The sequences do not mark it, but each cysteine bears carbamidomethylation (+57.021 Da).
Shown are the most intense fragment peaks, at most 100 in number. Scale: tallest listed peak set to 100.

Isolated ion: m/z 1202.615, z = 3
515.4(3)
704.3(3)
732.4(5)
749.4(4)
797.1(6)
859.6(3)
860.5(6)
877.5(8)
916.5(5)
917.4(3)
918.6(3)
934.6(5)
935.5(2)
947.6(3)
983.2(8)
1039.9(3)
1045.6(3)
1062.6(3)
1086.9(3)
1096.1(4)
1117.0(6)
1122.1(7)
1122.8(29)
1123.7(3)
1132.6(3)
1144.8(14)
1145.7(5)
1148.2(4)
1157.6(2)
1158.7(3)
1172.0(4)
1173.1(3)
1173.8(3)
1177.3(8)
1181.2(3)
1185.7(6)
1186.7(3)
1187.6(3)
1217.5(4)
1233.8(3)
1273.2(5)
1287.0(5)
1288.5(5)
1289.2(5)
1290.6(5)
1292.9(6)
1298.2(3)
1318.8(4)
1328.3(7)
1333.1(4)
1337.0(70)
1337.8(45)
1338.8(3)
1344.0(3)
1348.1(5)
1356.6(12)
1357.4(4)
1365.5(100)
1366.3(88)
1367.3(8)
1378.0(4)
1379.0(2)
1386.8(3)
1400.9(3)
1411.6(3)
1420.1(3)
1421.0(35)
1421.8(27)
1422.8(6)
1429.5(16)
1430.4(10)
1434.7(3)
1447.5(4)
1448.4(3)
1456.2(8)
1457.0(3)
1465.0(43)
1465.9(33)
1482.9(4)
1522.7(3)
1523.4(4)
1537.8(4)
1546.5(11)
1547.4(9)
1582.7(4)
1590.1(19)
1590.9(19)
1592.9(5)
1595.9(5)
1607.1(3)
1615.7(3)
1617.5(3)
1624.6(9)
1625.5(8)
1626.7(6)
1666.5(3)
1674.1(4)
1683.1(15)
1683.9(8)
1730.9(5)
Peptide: LQWSYAQGPGETPLLGTTIGHLLQQQAETQPDK (near certain, 98%)
Modifications: none
Molecular formula: C160H249N43O52
Explained intensity: 36%
Cleavages seen: 12 of 32
Neutral mass: 3604.823 Da
Order not shown by the fragments: L1-Q2, P9-E11, P13-L15, G16-I19, G20-Q30, P31-K33
Fragment annotation: 1592.9 [y14], 983.2 [y18²⁺], 1144.8 [y21²⁺], 1337.0 [y25²⁺], 1365.5 [y26²⁺], 1429.5 [y27²⁺], 1465.0 [y28²⁺], 1546.5 [y29²⁺], 1590.1 [y30²⁺], 1683.1 [y31²⁺], 515.4 [b4], 749.4 [b6], 877.5 [b7], 1217.5 [b11], 1624.6 [b30²⁺], 1356.6 [y26-H2O²⁺ or y26-NH3²⁺]

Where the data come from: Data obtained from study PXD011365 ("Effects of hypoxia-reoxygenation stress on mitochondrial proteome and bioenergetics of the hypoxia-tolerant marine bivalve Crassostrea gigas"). The sample material stems from Magallana gigas. Enzymatic digestion was performed using trypsin. Fragment masses are of low resolution, good to about 0.5 m/z.